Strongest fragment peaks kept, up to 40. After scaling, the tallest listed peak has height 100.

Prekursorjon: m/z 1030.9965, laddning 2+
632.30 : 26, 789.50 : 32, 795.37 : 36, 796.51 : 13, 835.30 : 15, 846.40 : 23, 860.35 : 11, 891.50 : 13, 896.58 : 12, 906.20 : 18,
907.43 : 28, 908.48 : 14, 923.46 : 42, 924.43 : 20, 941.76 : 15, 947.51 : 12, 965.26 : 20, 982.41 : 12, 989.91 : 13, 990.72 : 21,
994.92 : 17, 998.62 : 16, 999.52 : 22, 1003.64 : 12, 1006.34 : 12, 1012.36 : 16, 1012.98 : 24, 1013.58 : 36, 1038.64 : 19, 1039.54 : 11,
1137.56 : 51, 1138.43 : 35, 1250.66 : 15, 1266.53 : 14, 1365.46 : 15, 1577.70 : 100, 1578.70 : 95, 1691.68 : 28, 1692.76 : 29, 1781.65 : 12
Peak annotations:
632.30: y(6)
795.37: y(7)
923.46: y(8)
1038.64: y(9)
1137.56: y(10)
1250.66: y(11)
1577.70: y(14)
789.50: y(14)²⁺
1691.68: y(15)
846.40: y(15)²⁺
924.43: b(9)
1266.53: b(12)
907.43: b(9)-NH3
796.51: y(7) 13C
908.48: b(9)-NH3 13C
1039.54: y(9) 13C
1578.70: y(14) 13C
1692.76: y(15) 13C
Putative IDs:
1) GNVVNPDDIVDQYGADTLR - 0.99
Mods: none
Chemical formula: C87H137N25O33
Precursor mass error: -1.3 ppm
Bonds covered: 8 of 18
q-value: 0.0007
Residues whose order the peaks leave open: G1-V4, P6-D8, G14-R19

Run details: Proteins were subjected to digestion with trypsin. Precursors were fragmented using CID; instrument: LTQ Orbitrap Velos. Low-resolution MS/MS; allow 0.5 m/z on fragment masses.